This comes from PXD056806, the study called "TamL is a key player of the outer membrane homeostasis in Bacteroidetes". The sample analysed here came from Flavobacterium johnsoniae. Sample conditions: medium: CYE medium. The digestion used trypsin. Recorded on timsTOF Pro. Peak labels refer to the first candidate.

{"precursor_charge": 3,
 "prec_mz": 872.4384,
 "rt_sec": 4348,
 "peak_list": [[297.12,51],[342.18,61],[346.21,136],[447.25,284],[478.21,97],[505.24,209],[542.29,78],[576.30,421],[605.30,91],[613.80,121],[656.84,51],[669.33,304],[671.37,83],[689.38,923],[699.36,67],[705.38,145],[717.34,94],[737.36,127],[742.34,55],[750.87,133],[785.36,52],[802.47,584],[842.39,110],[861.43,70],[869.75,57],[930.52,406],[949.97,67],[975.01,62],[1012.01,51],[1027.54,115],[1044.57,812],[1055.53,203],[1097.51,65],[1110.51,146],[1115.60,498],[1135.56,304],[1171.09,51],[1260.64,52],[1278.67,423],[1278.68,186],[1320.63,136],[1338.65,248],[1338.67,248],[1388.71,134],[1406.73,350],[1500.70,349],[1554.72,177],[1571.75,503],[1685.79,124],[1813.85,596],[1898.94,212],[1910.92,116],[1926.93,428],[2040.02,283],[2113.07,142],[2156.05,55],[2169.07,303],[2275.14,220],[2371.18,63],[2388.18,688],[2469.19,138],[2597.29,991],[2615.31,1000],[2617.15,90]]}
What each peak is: prec = 2615.31, y6 = 689.38, y9 = 1044.57, y20 = 2388.18, b15 = 1813.85, y7 = 802.47, b13 = 1571.75, y10 = 1115.60, b16 = 1926.93, y11 = 1278.67, y5 = 576.30, y8 = 930.52, y12 = 1406.73, b12 = 1500.70, b19 2+ = 1135.56, b11 2+ = 669.33, b18 = 2169.07, y4 = 447.25, b17 = 2040.02, a16 = 1898.94, b4 = 505.24, b13-NH3 = 1554.72, b21 = 2469.19, y3 = 346.21, b11-NH3 = 1320.63, y12-H2O = 1388.71, b14 = 1685.79, y9-NH3 = 1027.54, b10 2+ = 605.30, y6-H2O = 671.37, y20-NH3 = 2371.18, b3 = 342.18, b12-NH3 2+ = 742.34, b20 2+ = 1171.09
Likeliest peptide: NLNYYKNEGLQYANQIIETAQK (99%)
Modifications: none | Precursor error: -3.6 ppm | Share of listed intensity explained: 73% | Bond coverage: 15 of 21 | Precursor neutral mass: 2614.293 Da